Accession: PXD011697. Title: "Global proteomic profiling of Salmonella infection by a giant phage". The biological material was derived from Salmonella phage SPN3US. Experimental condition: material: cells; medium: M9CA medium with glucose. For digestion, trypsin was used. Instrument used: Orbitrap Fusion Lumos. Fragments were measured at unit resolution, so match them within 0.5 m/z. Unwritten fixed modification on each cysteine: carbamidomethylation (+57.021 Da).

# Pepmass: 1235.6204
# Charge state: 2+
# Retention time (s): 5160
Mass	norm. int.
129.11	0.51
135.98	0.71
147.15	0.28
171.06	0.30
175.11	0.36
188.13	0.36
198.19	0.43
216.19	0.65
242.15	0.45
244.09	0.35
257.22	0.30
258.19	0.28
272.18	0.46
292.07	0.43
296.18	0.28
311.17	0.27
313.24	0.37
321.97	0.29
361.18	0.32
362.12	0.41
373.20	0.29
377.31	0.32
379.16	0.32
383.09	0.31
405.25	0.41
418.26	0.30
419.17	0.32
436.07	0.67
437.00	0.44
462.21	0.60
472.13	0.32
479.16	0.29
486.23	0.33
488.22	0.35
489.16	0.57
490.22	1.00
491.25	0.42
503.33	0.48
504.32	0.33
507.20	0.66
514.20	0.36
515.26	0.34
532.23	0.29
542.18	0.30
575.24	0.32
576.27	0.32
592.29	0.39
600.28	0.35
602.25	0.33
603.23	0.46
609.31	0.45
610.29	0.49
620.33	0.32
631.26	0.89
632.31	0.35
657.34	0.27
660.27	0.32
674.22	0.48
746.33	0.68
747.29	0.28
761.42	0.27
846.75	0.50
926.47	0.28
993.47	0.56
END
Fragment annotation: y1 147.15, y4 503.33, y5 631.26, y6 746.33, y11^2 660.27, b2 216.19, b3 379.16, b4 436.07, b5 507.20, b6 620.33, y1-18 129.11, y2-18 242.15, b3-17 362.12, b5-18 489.16, b6-18 602.25, b8-17 761.42, a2 188.13, a5 479.16, Imm-Y 135.98, y5 13C 632.31, y6 13C 747.29
Candidate: NTYGALASMELAQQFVDKNELK (confidence 99%)
Theoretical neutral mass: 2469.2210 Da | Error: +2.1 ppm | Intensity explained: 37% | Backbone bonds with an ion: 10 of 21 | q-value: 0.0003 | Precursor neutral mass: 2469.226 Da | Order not shown by the fragments: N1-T2, A7-L11, A12-V16, N19-L21